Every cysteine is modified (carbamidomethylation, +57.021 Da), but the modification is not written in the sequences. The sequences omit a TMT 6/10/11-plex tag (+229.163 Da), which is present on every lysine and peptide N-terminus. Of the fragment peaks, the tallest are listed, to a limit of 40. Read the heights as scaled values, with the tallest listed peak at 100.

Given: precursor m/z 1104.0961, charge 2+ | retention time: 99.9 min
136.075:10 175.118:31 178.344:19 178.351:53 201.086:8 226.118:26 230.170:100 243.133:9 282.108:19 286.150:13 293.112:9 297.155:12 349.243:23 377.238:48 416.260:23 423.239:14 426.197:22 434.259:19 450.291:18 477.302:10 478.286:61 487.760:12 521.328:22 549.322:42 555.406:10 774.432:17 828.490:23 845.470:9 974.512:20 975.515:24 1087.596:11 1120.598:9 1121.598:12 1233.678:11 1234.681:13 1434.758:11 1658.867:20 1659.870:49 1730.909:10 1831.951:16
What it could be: {"FTAPQAELYEAVLEIQR": "very strong, 99%"}
Modified residues: only the fixed ones
Chemical formula: C98[13C]4H160N23[15N]O30
Monoisotopic mass: 2206.1837 Da
Error: -2.7 ppm
Backbone bonds with an ion: 10 of 16
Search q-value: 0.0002
Measured neutral mass: 2206.178 Da
Residues whose order the peaks leave open: P4-Q5, Y9-E10, A11-E14, I15-Q16
Ion assignments: imm Y = 136.075, y1 = 175.118, internal-AE = 201.086, internal-PQ = 226.118, tag ion = 230.170, internal-EL = 243.133, y2-NH3 = 286.150, internal-YE = 293.112, internal-APQ = 297.155, a1 = 349.243, b1 = 377.238, y3 = 416.260, internal-PQAE = 426.197, a2 = 450.291, b2 = 478.286, a3 = 521.328, b3 = 549.322, b5 = 774.432, y7 = 828.490, b6 = 845.470, b7 = 974.512, b7 13C = 975.515, b8 = 1087.596, y9 = 1120.598, y9 13C = 1121.598, y10 = 1233.678, y10 13C = 1234.681, y14 = 1658.867

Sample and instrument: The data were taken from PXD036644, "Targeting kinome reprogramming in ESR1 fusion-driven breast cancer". Species listed for the study: Homo sapiens and Mus musculus. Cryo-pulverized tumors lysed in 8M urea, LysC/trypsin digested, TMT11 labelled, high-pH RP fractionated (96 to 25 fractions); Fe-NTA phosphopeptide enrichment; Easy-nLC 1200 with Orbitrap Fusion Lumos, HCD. Proteins were proteolysed with trypsin. The technique used to fragment the peptides was HCD.